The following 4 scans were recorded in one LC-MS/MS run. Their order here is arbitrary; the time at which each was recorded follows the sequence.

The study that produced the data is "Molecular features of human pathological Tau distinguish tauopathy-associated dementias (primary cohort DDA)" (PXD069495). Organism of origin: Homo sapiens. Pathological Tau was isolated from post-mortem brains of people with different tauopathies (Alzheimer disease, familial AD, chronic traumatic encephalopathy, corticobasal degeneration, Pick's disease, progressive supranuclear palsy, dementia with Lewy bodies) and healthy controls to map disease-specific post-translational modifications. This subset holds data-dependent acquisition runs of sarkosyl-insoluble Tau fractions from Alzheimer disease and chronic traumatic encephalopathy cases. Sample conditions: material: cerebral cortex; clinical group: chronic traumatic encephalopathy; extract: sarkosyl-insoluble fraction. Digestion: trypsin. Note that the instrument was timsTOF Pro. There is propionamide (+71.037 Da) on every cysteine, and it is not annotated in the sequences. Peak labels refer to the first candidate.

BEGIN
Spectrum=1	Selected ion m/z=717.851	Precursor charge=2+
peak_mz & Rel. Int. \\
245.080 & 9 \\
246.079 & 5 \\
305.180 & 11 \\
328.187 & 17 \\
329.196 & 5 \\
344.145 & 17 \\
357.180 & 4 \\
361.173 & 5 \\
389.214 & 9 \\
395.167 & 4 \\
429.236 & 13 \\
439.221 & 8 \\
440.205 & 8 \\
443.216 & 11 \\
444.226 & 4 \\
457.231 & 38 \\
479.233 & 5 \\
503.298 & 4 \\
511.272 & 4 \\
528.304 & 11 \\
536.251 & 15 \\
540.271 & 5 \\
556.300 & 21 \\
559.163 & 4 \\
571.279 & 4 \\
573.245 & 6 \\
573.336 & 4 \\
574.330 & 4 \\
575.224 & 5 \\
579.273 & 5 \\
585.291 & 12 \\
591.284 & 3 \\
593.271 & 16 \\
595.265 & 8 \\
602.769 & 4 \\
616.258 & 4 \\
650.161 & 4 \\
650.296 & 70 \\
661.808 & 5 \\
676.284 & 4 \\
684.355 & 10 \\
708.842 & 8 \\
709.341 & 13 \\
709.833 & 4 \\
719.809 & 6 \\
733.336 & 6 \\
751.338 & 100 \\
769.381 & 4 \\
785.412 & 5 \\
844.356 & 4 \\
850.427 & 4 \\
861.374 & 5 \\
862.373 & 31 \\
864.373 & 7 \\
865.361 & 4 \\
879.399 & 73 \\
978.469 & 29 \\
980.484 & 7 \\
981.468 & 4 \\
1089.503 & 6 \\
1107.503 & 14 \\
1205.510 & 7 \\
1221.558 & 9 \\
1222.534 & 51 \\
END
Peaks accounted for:
y3 305.180
y4 479.233
y5 536.251
y6 593.271
y7 650.296
y8 751.338
y9 879.399
y9++ 440.205
y10 978.469
y11 1107.503
y12 1222.534
b3 328.187
b4 457.231
b5 556.300
b6 684.355
b7 785.412
y8-H2O 733.336
y9-H2O 861.374
y9-NH3 862.373
y11-H2O 1089.503
y12-NH3 1205.510
y12-H2O++ 602.769
b4-H2O 439.221
a4 429.236
a5 528.304
precursor-H2O++ 708.842
precursor-NH3++ 709.341
internal VDE 344.145
internal EVQ 357.180
internal VDEV 443.216
Rank 1: LVDEVQTGGGCTGK - 99%
RT (min): 25.0

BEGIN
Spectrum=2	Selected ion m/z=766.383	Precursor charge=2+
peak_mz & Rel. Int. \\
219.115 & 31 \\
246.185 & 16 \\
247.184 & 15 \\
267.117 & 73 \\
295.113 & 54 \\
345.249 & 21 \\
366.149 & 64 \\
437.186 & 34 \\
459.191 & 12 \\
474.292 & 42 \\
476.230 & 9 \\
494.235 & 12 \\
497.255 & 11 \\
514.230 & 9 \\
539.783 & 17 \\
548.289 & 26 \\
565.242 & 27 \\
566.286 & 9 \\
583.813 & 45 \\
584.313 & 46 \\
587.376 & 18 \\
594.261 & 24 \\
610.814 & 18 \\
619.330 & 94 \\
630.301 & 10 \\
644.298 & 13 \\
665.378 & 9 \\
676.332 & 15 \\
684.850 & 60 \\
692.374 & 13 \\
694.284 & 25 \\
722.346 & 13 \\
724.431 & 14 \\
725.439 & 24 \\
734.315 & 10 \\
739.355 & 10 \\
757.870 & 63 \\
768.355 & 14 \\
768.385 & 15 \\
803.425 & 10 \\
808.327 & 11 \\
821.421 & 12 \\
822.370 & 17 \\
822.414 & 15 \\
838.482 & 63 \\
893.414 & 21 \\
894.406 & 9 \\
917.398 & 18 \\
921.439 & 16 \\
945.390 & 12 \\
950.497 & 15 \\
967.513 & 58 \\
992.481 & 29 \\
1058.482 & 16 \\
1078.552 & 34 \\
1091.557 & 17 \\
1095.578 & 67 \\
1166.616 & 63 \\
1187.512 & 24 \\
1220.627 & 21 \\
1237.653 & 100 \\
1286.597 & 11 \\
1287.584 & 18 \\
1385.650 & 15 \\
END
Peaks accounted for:
y2 246.185
y3 345.249
y4 474.292
y5 587.376
y6 724.431
y7 838.482
y8 967.513
y9 1095.578
y9++ 548.289
y10 1166.616
y10++ 583.813
y11 1237.653
y11++ 619.330
y12++ 684.850
b2 295.113
b3 366.149
b4 437.186
b5 565.242
b6 694.284
b7 808.327
b8 945.390
b9 1058.482
b10 1187.512
b10++ 594.261
b11 1286.597
b12 1385.650
y8-NH3 950.497
y9-NH3 1078.552
y9-NH3++ 539.783
y11-NH3 1220.627
y11-NH3++ 610.814
y12-NH3++ 676.332
a2 267.117
a8 917.398
precursor-NH3++ 757.870
internal ENHL 494.235
y10++ iso1 584.313
Rank 1: YMAAQENHLEVVK - 99%
RT (min): 32.6

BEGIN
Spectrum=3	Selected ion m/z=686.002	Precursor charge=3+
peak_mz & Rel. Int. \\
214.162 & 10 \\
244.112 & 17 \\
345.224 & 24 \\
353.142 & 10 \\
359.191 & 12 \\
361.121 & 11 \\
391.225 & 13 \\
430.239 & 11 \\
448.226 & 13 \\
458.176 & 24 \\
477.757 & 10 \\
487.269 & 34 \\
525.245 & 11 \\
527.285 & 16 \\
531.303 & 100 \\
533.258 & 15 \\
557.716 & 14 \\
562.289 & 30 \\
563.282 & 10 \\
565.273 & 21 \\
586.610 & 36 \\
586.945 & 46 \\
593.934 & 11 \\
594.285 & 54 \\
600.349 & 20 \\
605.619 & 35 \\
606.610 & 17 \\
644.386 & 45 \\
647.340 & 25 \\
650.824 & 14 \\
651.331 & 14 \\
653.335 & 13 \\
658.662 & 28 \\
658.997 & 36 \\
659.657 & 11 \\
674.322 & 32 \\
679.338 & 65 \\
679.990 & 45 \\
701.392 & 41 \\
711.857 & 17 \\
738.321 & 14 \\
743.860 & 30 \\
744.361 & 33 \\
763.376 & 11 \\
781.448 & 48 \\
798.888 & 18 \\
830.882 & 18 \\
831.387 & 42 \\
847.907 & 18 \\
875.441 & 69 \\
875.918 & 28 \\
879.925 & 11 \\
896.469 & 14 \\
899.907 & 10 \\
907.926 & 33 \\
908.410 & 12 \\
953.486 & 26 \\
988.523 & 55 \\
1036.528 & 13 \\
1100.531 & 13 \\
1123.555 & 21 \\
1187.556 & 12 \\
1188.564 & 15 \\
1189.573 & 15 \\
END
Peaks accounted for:
y3 345.224
y4 531.303
y5 644.386
y6 781.448
y6++ 391.225
y7 896.469
y8 953.486
y9 1100.531
y10 1187.556
y10++ 594.285
y11++ 650.824
y12++ 679.338
y13++ 743.860
y14++ 830.882
y15+++ 586.610
y16++ 907.926
y16+++ 605.619
y9-CH4SO 1036.528
y10-CH4SO++ 562.289
y12-CH4SO++ 647.340
y13-CH4SO++ 711.857
y14-CH4SO++ 798.888
y16-CH4SO++ 875.918
b7-H2O 738.321
precursor-H2O+++ 679.990
y15+++ iso1 586.945
y11++ iso1 651.331
y13++ iso1 744.361
y10 iso1 1188.564
y10 iso2 1189.573
Rank 1: QIGPCEGISM[+15.9949]GDHLWVAR - 99%
RT (min): 58.0

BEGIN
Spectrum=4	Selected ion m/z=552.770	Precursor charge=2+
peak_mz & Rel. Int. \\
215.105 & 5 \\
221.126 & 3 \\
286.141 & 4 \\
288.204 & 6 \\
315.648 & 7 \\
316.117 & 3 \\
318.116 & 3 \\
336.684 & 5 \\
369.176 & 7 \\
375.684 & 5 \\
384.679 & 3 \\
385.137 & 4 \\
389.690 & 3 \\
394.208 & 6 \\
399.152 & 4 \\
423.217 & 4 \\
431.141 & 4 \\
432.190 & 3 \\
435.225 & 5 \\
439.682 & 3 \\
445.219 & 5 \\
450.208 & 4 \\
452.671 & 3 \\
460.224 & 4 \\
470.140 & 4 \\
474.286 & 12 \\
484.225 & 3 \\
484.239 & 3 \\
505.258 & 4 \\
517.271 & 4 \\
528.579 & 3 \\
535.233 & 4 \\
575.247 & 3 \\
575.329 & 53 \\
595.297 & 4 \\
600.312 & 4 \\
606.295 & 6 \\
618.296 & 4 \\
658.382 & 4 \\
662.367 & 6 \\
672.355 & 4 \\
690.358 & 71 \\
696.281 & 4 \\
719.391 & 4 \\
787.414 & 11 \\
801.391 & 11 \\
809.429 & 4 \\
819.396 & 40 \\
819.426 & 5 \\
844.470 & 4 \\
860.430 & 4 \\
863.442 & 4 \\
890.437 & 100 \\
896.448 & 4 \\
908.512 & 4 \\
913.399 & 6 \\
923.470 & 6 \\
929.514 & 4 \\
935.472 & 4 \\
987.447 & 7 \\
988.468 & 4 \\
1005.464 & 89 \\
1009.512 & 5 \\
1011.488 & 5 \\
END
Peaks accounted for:
y2 288.204
y3 474.286
y4 575.329
y5 690.358
y6 819.396
y7 890.437
y8 1005.464
b2 215.105
b3 286.141
y5-H2O 672.355
y6-H2O 801.391
y8-H2O 987.447
internal DAE 316.117
internal DAED 431.141
Rank 1: VDAEDTWIR - 99%
RT (min): 75.6